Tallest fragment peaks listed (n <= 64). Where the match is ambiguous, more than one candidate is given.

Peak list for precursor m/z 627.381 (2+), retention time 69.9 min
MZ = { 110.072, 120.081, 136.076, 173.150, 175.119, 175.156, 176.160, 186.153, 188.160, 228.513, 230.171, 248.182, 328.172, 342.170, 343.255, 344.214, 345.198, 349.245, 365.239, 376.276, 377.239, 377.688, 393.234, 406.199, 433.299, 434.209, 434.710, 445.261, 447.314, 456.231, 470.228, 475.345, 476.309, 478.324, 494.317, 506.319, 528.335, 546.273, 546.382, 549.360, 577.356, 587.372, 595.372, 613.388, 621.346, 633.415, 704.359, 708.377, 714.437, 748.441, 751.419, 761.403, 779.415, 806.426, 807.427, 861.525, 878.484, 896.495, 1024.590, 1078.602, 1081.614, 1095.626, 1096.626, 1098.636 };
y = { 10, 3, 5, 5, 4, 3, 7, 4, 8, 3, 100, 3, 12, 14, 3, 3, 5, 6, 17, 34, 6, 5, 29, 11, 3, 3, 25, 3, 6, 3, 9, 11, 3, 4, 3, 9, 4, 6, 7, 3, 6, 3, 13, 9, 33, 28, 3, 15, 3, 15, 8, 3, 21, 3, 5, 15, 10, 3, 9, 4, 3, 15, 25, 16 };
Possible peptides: {"(tmt)-YIDSAVK(tmt)": "99%"}
Elemental formula: C52[13C]8H98N10[15N]2O16 | Calculated mass: 1252.7433 Da | Matched intensity: 54% | Bonds covered: 6 of 6 | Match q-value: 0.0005 | Precursor neutral mass: 1252.747 Da | Order not fixed by the main ion series: none
Annotated peaks: y1 +K(tmt) = 376.276; y2 +V = 475.345; y3 +A = 546.382; y4 +S = 633.415; y5 +D = 748.441; y6 +I = 861.525; b1 +(tmt)-Y = 393.234; b2 +I = 506.319; b3 +D = 621.346; b4 +S = 708.377; b5 +A = 779.415; b6 +V = 878.484; b5-H2O = 761.403; a1 = 365.239; a2 = 478.324; a5 = 751.419; immonium Y = 136.076; whole tag = 230.171

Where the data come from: The sample analysed here came from Saccharomyces cerevisiae. Experimental condition: strain: BY4743 (diploid); material: isolated nuclei. For digestion, trypsin was used. MS used: Q Exactive.